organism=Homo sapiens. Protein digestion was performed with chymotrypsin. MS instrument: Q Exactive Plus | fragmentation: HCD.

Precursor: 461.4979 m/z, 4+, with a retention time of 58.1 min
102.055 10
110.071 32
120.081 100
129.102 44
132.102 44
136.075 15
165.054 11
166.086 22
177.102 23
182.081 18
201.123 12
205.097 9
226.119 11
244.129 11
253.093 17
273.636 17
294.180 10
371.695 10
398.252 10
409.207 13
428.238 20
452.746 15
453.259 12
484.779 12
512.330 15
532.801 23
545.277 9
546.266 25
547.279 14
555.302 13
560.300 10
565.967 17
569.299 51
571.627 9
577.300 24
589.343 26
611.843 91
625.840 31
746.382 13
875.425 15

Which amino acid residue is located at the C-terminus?
That is phenylalanine (F).

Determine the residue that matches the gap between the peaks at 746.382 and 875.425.
Spacing 129.043 -> glutamate (E), residue mass 129.043.

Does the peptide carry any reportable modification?
The answer is no.

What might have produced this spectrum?
IQRVKDDIESLHDKF [secure, 99%]

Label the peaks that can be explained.
166.086 y1; 294.180 y2; 409.207 y3; 546.266 y4; 273.636 y4 2+; 746.382 y6; 875.425 y7; 577.300 y14 3+; 398.252 b3; 428.238 b7 2+; 484.779 b8 2+; 512.330 int. QRVK; 102.055 imm. E; 110.071 imm. H; 120.081 imm. F

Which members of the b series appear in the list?
b3, b7 and b8.

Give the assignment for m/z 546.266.
m/z 546.266 is due to y4, that is, the last 4 residues (HDKF), charge 1+.

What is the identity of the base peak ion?
Ion: imm. F. m/z: 120.081. Corresponds to the immonium ion of phenylalanine.